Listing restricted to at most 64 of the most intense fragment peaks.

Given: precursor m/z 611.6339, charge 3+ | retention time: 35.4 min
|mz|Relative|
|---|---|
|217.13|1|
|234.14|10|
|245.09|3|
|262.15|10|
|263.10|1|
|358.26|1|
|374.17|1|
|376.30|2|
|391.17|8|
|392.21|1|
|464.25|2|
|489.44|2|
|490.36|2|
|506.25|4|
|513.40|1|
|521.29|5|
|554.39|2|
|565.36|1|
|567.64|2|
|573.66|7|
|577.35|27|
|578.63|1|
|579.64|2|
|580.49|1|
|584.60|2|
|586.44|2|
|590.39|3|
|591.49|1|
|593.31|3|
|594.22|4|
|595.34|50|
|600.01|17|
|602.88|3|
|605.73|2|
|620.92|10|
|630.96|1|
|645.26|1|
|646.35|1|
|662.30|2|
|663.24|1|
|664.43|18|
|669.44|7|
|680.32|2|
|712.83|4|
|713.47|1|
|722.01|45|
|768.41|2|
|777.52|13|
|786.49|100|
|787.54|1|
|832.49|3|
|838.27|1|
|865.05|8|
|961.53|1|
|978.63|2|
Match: NFEDSSPETLEAHK(tmt), secure
PTMs: a TMT 6/10/11-plex tag on K14 | Elemental formula: C76[13C]4H122N19[15N]O29 | Monoisotopic mass: 1831.8791 Da | From protein: Importin-11 (IPO11, Q9UI26) | Protein's organism: Homo sapiens
Annotation:
234.14 → a2
245.09 → b2-17
262.15 → b2
391.17 → b3
392.21 → b3 iso1
506.25 → b4
573.66 → y13^3
577.35 → y8^2
593.31 → b5
620.92 → y9^2
664.43 → y10^2
680.32 → b6
712.83 → y11-18^2
722.01 → y11^2
777.52 → y12-18^2 or b7
786.49 → y12^2

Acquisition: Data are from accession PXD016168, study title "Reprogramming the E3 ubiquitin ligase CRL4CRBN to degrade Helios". Sample organism: Homo sapiens. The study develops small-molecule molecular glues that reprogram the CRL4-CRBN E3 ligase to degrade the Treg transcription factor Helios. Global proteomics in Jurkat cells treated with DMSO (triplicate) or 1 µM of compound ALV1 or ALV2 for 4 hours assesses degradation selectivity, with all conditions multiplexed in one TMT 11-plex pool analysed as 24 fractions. Sample conditions: run type: fraction series; strain: Jurkat; material: cells; health: T-cell acute lymphoblastic leukemia cell line; time: 4 hours; tmt channels: vehicle (DMSO) x3, ALV1 1 µM, ALV2 1 µM; fraction: 11. Digestion enzyme: trypsin. The peptide ions were fragmented by CID; the mass spectrometer was Orbitrap Fusion Lumos. Expect fragment mass errors of up to 0.5 m/z.